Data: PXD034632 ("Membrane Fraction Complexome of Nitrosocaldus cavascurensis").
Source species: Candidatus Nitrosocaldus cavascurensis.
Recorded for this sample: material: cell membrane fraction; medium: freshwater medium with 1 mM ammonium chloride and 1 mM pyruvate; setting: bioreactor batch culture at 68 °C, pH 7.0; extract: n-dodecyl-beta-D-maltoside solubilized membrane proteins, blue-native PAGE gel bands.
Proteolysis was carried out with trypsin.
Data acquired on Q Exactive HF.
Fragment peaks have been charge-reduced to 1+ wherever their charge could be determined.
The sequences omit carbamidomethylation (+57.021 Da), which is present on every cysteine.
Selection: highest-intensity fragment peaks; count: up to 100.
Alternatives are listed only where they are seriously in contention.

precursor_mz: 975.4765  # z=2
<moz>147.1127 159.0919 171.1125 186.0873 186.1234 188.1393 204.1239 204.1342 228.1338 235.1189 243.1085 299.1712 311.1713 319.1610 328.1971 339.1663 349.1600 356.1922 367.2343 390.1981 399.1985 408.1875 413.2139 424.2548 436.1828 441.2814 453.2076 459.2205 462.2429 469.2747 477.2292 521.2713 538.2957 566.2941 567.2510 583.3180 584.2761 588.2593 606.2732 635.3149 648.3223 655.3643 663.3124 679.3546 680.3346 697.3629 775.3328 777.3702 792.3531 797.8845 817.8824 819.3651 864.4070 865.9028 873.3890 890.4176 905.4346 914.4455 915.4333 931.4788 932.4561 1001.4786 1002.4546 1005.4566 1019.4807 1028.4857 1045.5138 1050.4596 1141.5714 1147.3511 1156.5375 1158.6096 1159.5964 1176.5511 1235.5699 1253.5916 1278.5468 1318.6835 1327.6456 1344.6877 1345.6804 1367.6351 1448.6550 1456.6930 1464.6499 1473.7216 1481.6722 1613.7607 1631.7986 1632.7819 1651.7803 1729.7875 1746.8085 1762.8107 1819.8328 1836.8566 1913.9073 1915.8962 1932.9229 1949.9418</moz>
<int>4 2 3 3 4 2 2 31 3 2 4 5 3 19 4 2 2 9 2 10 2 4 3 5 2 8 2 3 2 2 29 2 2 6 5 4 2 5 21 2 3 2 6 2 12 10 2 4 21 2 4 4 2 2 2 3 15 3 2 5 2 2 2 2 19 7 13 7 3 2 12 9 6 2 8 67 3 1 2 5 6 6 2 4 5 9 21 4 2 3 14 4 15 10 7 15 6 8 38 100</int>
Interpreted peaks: 147.1127 y1, 204.1342 y2, 319.1610 y3, 390.1981 y4, 477.2292 y5, 606.2732 y6, 792.3531 y7, 905.4346 y8, 1019.4807 y9, 1156.5375 y10, 1253.5916 y11, 1367.6351 y12, 1481.6722 y13, 797.8845 y14 2+, 1651.7803 y15, 890.4176 y16 2+, 1836.8566 y17, 171.1125 b2, 299.1712 b3, 356.1922 b4, 469.2747 b5, 583.3180 b6, 697.3629 b7, 931.4788 b9, 1045.5138 b10, 1158.6096 b11, 1344.6877 b12, 1473.7216 b13, 1631.7986 b15, 1746.8085 b16, 186.1234 y2-H2O, 459.2205 y5-H2O, 588.2593 y6-H2O, 775.3328 y7-NH3, 1002.4546 y9-NH3, 1235.5699 y11-H2O, 1464.6499 y13-NH3, 817.8824 y15-NH3 2+, 1762.8107 y16-NH3, 1819.8328 y17-NH3, 339.1663 b4-NH3, 566.2941 b6-NH3, 679.3546 b7-H2O, 680.3346 b7-NH3, 914.4455 b9-NH3, 1028.4857 b10-NH3, 1141.5714 b11-NH3, 1327.6456 b12-NH3, 1456.6930 b13-NH3, 1729.7875 b16-NH3, 328.1971 a4, 441.2814 a5, 1949.9418 parent, 186.0873 internal GQ, 228.1338 internal LN, 235.1189 internal PH, 243.1085 internal GQG, 349.1600 internal NPH, 399.1985 internal GLNN, 413.2139 internal QGLN, 462.2429 internal PHNL, 648.3223 internal PHNLW, 777.3702 internal PHNLWE, 159.0919 imm(W), 1345.6804 b12 M+1
Match: IGQGLNNPHNLWESADGK (prob. 0.99)
Modified residues: none | Calculated mass: 1948.9391 Da | Error: -0.4 ppm | Intensity explained: 82% | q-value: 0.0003 | Neutral mass: 1948.938 Da | Stretches of unproven order: none